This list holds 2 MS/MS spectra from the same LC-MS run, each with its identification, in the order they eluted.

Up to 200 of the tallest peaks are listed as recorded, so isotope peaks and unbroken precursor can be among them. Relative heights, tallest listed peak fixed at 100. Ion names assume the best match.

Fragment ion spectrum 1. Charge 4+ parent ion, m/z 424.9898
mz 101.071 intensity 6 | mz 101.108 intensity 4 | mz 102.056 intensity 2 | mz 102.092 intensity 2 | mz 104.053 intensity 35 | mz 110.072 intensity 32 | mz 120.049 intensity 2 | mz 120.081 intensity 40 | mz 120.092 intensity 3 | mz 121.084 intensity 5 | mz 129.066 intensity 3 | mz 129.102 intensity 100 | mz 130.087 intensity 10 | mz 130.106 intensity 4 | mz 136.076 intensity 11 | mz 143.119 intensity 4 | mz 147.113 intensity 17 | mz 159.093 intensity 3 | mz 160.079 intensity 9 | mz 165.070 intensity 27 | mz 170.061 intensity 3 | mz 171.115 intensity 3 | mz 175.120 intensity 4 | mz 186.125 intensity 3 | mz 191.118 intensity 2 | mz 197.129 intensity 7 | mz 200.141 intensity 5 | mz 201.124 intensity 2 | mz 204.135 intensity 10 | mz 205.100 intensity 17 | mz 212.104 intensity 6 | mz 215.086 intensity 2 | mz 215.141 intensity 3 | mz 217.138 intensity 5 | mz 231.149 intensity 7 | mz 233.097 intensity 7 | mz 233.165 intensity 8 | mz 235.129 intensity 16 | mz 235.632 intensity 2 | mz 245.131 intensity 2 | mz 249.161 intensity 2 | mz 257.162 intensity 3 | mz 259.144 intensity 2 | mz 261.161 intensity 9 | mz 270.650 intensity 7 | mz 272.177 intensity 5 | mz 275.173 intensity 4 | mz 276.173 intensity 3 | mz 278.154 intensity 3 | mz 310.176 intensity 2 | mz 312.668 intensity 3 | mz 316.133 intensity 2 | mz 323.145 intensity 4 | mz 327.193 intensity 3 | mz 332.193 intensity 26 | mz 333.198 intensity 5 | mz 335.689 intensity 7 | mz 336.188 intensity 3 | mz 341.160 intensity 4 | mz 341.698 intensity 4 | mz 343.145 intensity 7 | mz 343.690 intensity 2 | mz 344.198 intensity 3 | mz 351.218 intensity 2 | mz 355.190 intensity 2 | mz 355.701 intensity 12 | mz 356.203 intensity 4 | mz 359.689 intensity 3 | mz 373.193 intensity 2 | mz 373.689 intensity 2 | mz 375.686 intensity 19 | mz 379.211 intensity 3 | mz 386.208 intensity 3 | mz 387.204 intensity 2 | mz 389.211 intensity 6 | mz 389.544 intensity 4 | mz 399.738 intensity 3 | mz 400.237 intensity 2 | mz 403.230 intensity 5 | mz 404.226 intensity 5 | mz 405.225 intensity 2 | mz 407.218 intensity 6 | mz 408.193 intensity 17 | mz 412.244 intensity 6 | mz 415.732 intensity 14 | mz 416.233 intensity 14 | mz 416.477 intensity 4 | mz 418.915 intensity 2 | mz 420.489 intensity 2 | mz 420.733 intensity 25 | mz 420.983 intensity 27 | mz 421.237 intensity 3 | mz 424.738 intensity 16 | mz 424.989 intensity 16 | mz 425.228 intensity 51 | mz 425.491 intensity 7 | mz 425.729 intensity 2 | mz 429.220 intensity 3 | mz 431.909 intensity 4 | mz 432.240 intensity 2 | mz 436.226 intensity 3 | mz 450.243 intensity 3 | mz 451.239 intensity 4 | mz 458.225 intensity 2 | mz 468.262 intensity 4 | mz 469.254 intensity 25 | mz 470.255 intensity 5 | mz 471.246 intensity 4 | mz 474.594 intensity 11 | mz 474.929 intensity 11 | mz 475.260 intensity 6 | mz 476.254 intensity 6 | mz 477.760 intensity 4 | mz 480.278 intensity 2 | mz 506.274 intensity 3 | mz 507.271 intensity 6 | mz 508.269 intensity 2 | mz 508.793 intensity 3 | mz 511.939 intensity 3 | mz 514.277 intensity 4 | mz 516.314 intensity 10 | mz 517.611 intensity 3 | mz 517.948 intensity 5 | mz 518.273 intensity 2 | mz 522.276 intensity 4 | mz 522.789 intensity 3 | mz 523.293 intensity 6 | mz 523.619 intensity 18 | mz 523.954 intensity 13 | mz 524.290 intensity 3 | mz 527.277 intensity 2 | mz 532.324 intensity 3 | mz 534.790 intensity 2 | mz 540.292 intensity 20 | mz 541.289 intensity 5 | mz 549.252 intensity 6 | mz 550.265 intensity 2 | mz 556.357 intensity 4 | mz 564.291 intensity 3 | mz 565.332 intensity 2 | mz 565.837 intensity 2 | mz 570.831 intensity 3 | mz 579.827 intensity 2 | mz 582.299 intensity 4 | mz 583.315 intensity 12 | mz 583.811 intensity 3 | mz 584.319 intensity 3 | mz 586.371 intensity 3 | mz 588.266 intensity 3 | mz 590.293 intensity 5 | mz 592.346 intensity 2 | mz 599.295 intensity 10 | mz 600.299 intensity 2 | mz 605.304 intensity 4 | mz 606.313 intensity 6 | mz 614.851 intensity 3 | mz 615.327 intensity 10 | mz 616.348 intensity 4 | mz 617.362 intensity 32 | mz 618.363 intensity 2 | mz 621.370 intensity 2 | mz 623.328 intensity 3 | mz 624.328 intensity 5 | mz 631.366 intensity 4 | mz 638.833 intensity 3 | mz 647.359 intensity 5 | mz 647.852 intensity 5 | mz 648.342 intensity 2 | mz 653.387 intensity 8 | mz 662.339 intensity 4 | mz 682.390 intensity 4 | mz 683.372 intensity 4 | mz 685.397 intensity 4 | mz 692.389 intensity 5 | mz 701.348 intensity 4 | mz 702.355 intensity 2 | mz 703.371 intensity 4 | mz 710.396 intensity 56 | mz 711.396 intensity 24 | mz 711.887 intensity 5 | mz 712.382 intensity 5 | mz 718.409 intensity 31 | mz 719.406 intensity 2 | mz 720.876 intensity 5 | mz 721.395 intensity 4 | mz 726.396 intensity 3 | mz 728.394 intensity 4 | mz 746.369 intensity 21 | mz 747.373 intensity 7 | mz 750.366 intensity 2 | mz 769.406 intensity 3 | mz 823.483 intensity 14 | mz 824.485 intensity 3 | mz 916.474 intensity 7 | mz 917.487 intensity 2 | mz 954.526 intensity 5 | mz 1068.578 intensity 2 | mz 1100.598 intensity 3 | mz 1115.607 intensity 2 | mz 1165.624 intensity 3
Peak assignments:
y1 +K	147.113
y2 +G	204.135
y3 +A	275.173
y4 +G	332.193
y5 +H	469.254
y5(2+)	235.129
y6 +A	540.292
y6(2+)	270.650
y7 +L	653.387
y7(2+)	327.193
y8 +G	710.396
y8(2+)	355.701
y9 +I	823.483
y9(2+)	412.244
y10 +M	954.526
y10(2+)	477.760
y11 +N	1068.578
y11(2+)	534.790
y12 +P	1165.624
y12(2+)	583.315
y12(3+)	389.211
y13(2+) +K	647.359
y13(3+)	431.909
y15(3+) +GA	474.594
y16(3+) +F	523.619
b4	404.226
b5 +K	532.324
b10(2+)	522.789
b12(2+) +LA	614.851
b13(2+) +H	683.372
b14(2+) +G	711.887
b16(3+) +AG	517.611
y1-H2O	129.102
y1-NH3	130.087
y2-H2O	186.125
y3-H2O	257.162
b2-NH3	259.144
b4-NH3	387.204
b7-NH3	726.396
b8-NH3(2+)	429.220
b10-NH3(2+)	514.277
b14-NH3(2+)	703.371
a1	101.108
parent-H2O(4+)	420.489
parent-NH3(4+)	420.733
parent(4+)	424.989
internal-GA-CO	101.071
internal-GA	129.066
internal-IG-CO	143.119
internal-IG	171.115
internal-AK	200.141
internal-PN	212.104
internal-MI-CO	217.138
internal-MI	245.131
internal-HGAG	323.145
internal-PNM	343.145
internal-GLAH	379.211
imm(M)	104.053
imm(H)	110.072
imm(F)	120.081
imm(F) iso1	121.084
y1-H2O iso1	130.106
y5(2+) iso1	235.632
y4 iso1	333.198
y8(2+) iso1	356.203
y12(3+) iso1	389.544
b4 iso1	405.225
parent-NH3(4+) iso1	420.983
parent-NH3(4+) iso2	421.237
y13(3+) iso1	432.240
y5 iso1	470.255
y15(3+) iso1	474.929
y15(3+) iso2	475.260
b16(3+) iso1	517.948
y16(3+) iso1	523.954
y16(3+) iso2	524.290
y12(2+) iso1	583.811
y8 iso1	711.396
b14(2+) iso1	712.382
y9 iso1	824.485
Peptide candidates:
1. KFGAKPNMIGLAHGAGK - 0.99
Modified residues: none

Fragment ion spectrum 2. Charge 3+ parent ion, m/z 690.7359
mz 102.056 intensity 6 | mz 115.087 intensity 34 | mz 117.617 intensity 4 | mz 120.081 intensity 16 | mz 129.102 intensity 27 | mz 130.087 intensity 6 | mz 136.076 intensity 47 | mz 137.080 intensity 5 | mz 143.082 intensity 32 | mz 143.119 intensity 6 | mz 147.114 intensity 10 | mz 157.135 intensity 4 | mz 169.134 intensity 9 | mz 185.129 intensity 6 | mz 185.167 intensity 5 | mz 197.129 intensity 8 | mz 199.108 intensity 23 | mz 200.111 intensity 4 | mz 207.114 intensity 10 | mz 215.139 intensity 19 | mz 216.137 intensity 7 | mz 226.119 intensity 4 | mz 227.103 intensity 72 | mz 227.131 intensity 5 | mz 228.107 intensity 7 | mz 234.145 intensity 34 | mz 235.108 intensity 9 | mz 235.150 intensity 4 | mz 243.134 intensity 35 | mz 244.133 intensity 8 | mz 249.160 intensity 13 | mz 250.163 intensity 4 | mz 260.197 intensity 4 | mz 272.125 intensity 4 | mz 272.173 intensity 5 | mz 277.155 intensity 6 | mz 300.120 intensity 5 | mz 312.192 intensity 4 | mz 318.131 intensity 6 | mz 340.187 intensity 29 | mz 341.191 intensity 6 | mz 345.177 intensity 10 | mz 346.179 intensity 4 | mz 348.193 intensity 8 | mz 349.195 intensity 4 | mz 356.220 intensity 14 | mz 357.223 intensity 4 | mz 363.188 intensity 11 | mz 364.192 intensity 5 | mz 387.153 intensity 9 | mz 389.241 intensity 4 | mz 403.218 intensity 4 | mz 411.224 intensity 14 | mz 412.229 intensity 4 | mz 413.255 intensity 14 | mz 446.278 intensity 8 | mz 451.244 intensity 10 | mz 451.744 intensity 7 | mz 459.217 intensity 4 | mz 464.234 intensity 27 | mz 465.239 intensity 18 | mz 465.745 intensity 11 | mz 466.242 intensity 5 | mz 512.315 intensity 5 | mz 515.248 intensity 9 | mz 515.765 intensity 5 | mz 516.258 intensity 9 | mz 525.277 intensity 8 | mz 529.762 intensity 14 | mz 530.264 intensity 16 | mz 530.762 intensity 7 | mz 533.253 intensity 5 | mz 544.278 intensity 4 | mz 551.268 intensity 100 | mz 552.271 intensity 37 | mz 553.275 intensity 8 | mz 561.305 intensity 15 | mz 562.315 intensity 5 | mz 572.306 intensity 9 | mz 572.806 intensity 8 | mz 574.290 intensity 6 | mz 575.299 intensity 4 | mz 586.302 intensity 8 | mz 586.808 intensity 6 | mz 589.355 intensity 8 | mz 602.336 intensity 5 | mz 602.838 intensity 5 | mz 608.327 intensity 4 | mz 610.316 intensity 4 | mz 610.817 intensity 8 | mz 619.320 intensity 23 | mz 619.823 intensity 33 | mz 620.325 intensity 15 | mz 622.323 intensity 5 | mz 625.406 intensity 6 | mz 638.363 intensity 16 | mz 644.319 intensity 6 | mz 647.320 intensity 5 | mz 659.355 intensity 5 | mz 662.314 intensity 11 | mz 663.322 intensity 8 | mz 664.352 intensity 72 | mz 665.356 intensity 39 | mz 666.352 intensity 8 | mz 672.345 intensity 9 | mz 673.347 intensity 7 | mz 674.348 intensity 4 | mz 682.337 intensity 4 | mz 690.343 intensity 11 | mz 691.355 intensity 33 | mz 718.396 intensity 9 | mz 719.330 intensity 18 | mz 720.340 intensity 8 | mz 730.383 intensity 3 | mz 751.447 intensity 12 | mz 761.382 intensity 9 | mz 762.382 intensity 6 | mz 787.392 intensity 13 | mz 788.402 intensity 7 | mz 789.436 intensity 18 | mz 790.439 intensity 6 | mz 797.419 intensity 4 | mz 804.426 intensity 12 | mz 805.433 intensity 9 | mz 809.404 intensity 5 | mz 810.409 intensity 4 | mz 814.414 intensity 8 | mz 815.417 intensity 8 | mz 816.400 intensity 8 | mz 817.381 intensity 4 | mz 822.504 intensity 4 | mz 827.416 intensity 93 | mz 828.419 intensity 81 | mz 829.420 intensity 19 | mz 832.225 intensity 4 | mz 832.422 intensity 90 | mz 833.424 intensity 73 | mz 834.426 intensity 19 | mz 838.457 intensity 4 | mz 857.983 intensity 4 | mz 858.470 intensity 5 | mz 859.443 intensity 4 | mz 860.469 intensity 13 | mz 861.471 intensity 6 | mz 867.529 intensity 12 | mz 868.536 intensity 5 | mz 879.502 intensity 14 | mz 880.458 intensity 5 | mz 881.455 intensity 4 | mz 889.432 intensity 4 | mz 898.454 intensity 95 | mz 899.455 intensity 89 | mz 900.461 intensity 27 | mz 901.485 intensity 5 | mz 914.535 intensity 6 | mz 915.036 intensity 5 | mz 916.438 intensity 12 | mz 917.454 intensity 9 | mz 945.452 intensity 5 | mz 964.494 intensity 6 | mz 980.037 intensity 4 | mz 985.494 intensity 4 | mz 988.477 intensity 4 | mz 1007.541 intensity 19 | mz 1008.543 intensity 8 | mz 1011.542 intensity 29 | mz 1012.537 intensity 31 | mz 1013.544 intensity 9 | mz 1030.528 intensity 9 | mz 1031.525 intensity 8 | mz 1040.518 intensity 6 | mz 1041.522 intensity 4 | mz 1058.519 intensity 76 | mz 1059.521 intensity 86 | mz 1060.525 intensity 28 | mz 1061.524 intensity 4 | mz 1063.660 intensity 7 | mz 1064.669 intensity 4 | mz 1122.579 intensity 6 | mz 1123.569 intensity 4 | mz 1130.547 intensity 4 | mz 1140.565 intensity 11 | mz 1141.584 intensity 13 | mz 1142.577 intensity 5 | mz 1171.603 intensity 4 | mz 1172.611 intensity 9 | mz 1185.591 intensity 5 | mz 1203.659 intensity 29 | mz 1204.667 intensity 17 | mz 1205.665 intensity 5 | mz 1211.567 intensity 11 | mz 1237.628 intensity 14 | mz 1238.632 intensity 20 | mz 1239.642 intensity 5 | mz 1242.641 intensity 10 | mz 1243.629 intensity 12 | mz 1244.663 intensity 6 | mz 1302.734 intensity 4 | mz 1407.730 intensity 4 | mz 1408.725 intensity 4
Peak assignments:
y1 +K	147.114
y2 +I	260.197
y3 +E	389.241
y5 +TV	589.355
y6 +E	718.396
y7 +A	789.436
y8 +A	860.469
y9 +F	1007.541
y11 +PV	1203.659
y11(2+)	602.336
y12 +V	1302.734
y16(2+)	857.983
y17(2+) +I	914.535
b2 +LE	243.134
b3 +I	356.220
b5 +VG	512.315
b8 +QKV	867.529
b10 +PV	1063.660
y1-H2O	129.102
y1-NH3	130.087
b7-NH3	751.447
a2	215.139
imm(E)	102.056
imm(F)	120.081
b3 iso1	357.223
y11(2+) iso1	602.838
y7 iso1	790.439
y8 iso1	861.471
b8 iso1	868.536
y17(2+) iso1	915.036
y9 iso1	1008.543
b10 iso1	1064.669
y11 iso1	1204.667
y11 iso2	1205.665
Peptide candidates:
1. LEIVGQKVPVFAAETVEIK - 0.90
Modified residues: none
Likely co-fragmented peptide: AAEDKFGLPEIAYISTESK, 3+, precursor 690.36. Ions: b2 143.082, y2 234.145, b3 272.125, y3 363.188, b4 387.153, y4 464.234, b5 515.248, y5 551.268, b6 662.314, y6 664.352, y7 827.416, b8 832.422, y8 898.454, y9 1011.542, b10 1058.519, b11 1171.603, y11 1237.628, b12 1242.641, y13 1407.730

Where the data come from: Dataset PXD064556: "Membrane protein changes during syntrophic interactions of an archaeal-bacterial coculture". Organisms in this study: Nitratidesulfovibrio vulgaris str. Hildenborough and Methanococcus maripaludis S2. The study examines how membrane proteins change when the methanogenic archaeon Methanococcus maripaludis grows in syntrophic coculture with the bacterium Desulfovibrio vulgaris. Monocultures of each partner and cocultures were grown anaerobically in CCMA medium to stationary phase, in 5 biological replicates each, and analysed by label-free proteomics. Recorded for this sample: treatment: monoculture; material: whole cells; medium: CCMA medium, anaerobic, 37 °C; time: stationary phase. Digestion protease: trypsin. For these measurements the instrument was Orbitrap Exploris 480 and fragmentation was done by HCD.